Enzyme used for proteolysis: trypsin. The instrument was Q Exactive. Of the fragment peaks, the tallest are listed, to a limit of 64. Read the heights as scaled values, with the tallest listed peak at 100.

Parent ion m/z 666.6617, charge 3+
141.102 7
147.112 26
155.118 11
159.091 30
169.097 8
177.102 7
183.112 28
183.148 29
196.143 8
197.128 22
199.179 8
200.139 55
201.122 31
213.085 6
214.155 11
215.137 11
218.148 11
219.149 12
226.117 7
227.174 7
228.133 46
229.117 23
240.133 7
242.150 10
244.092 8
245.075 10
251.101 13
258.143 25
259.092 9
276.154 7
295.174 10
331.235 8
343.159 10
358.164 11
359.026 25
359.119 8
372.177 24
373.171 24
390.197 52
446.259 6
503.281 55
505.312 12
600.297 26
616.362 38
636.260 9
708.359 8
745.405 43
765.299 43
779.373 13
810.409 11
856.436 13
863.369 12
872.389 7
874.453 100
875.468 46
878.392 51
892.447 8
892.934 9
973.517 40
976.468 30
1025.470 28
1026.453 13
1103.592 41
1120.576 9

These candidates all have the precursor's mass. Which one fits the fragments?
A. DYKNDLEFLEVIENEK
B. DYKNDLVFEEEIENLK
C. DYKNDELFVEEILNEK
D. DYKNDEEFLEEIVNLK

The answer is DYKNDELFVEEILNEK, option C. Matched b and y ions by option: 8 for A, 6 for B, 12 for C and 3 for D.

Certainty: near certain
Marked peaks:
| m/z | ion |
|---|---|
| 874.453 | y7 |
| 200.139 | int LN-CO |
| 503.281 | y4 |
| 390.197 | y3 |
| 878.392 | b7 |
| 228.133 | int LN |
| 765.299 | b6 |
| 745.405 | y6 |
| 973.517 | y8 |
| 616.362 | y5 |
| 201.122 | int VE-CO |
| 147.112 | y1 |
| 258.143 | y2-H2O |
| 372.177 | int EEI |
| 373.171 | y3-NH3 |
| 229.117 | int VE |
| 251.101 | a2 |
| 856.436 | y7-H2O |
| 245.075 | int DE |
| 259.092 | int EE |
| 636.260 | b5 |
| 1120.576 | y9 |
| 199.179 | int IL-CO |
| 359.119 | int NDE |
| 244.092 | int NE |
| 276.154 | y2 |
| 227.174 | int IL |